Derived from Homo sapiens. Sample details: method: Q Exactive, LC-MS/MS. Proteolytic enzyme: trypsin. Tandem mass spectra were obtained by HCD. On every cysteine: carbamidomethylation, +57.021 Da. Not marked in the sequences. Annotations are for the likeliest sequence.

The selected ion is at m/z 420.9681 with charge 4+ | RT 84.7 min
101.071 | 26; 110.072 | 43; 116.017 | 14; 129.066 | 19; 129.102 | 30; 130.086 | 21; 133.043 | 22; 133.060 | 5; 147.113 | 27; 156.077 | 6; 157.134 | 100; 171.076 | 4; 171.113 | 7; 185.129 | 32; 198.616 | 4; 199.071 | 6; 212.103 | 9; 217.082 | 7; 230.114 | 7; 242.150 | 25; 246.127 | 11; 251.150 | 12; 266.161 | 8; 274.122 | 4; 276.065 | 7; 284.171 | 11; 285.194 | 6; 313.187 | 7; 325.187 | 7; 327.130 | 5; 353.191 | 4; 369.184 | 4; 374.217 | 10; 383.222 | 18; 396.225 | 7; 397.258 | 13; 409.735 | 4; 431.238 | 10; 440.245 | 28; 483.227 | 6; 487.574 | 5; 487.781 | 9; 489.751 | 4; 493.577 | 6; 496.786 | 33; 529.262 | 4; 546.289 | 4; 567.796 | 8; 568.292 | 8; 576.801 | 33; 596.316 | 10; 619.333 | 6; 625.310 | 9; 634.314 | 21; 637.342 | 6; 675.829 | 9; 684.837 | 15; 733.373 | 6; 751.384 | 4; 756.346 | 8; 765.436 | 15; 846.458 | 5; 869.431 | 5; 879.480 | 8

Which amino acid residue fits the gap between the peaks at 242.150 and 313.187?
The difference is 71.037, which corresponds to alanine (A), residue mass 71.037.

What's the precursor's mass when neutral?
1679.843 Da, found by subtracting 1.00728 from the m/z and multiplying the difference by 4.

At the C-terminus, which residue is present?
K = lysine.

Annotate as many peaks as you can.
101.071: int(GA-28)
110.072: imm H
129.066: int(GA)
129.102: y1-18
130.086: y1-17
133.043: imm C(cam)
147.113: y1
157.134: a2
171.113: int(LG)
185.129: b2
199.071: int(TD-18)
212.103: int(NP)
217.082: int(TD)
230.114: int(GAT)
242.150: b3
246.127: int(CL-28)
251.150: int(LH)
266.161: y2-18
274.122: int(CL)
276.065: int(DC)
284.171: y2
285.194: a4
313.187: b4
325.187: int(LNP)
374.217: y6-18(2+)
383.222: y6(2+)
396.225: b5-18
397.258: y3
431.238: y7-18(2+)
440.245: y7(2+)
487.781: y8-18(2+)
496.786: y8(2+)
529.262: b6
567.796: y9-18(2+)
568.292: y9-17(2+)
576.801: y9(2+)
619.333: int(PRDLH)
625.310: y10-18(2+)
634.314: y10(2+)
675.829: y11-18(2+)
684.837: y11(2+)
765.436: y6
879.480: y7

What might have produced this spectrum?
ALGATDCLNPRDLHK
Confidence: very high, 99%
Runners-up: n/a

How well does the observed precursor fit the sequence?
The error is +1.2 ppm relative to the theoretical m/z of 420.9676.

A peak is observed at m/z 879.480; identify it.
The m/z 879.480 peak is y7, meaning the last 7 residues (NPRDLHK), charge 1+.

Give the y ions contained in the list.
y1, y2, y3, y6, y7, y8, y9, y10 and y11.

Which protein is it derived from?
All-trans-retinol dehydrogenase [NAD(+)] ADH4 (ADH4, P08319), residues 240 to 254.